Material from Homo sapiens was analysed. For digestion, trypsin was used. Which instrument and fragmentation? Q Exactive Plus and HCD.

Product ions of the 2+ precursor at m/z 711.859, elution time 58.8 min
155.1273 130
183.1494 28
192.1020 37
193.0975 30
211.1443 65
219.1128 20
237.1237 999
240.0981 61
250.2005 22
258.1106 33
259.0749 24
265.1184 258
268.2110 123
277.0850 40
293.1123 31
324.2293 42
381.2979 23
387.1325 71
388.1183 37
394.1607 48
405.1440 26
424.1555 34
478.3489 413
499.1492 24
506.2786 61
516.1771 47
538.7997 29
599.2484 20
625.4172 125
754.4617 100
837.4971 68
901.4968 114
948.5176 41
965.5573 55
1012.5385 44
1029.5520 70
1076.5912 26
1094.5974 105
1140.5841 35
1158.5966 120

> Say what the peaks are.
155.1273 is y1, 183.1494 is int. PL-CO, 211.1443 is int. PL, 237.1237 is a2, 240.0981 is int. EQ-H2O, 250.2005 is y2-H2O, 258.1106 is int. EQ, 259.0749 is int. M[Oxidation]E-H2O, 265.1184 is b2, 268.2110 is y2, 277.0850 is int. M[Oxidation]E, 293.1123 is int. YE, 324.2293 is int. PLL, 381.2979 is y3, 387.1325 is int. EQM[Oxidation]-H2O, 394.1607 is b3, 405.1440 is int. EQM[Oxidation], 424.1555 is int. M[Oxidation]EF, 478.3489 is y4, 506.2786 is y8-H2O²⁺, 625.4172 is y5, 754.4617 is y6, 837.4971 is y7-CH4SO, 901.4968 is y7, 965.5573 is y8-CH4SO, 1029.5520 is y8, 1094.5974 is y9-CH4SO, 1140.5841 is y9-H2O, 1158.5966 is y9

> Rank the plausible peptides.
1. TYEQM[Oxidation]EFPLLK[Label:13C(6)15N(2)] (very high, 99%)

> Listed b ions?
b2 and b3.

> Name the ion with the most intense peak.
For m/z 237.1237, the assignment is a2: the first 2 residues (TY), charge 1+, minus CO.